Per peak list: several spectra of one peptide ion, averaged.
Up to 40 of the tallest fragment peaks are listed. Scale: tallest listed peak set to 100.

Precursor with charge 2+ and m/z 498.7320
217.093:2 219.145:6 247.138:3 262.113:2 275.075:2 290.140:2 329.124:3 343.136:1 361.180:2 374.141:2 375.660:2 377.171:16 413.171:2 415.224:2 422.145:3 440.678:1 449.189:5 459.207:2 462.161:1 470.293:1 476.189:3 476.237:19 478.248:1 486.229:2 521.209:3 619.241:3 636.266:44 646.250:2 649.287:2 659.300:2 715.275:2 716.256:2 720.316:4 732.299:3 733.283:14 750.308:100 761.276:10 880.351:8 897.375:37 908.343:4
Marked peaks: y2 +DR (290.14) | y3 +S (377.17) | y4 +V (476.24) | y5 +C[Carbamidomethyl] (636.27) | y6 +N (750.31) | y6(2+) (375.66) | y7 +F (897.38) | y7(2+) (449.19) | b2 +VF (247.14) | b3 +N (361.18) | b4 +C[Carbamidomethyl] (521.21) | y4-NH3 (459.21) | y5-NH3 (619.24) | y6-H2O (732.30) | y6-NH3 (733.28) | y7-NH3 (880.35) | y7-NH3(2+) (440.68) | a2 (219.15) | internal FN (262.11) | internal NC[Carbamidomethyl] (275.08) | internal NC[Carbamidomethyl]V (374.14) | internal FNC[Carbamidomethyl] (422.15) | internal C[Carbamidomethyl]VSD (462.16)
Possible identities:
* VFNC[Carbamidomethyl]VSDR | 99%
Theoretical neutral mass: 995.4495 Da
Share of listed intensity explained: 86%
Backbone bonds with an ion: 6 of 7

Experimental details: Sample from Zea mays. Fragmented by CID.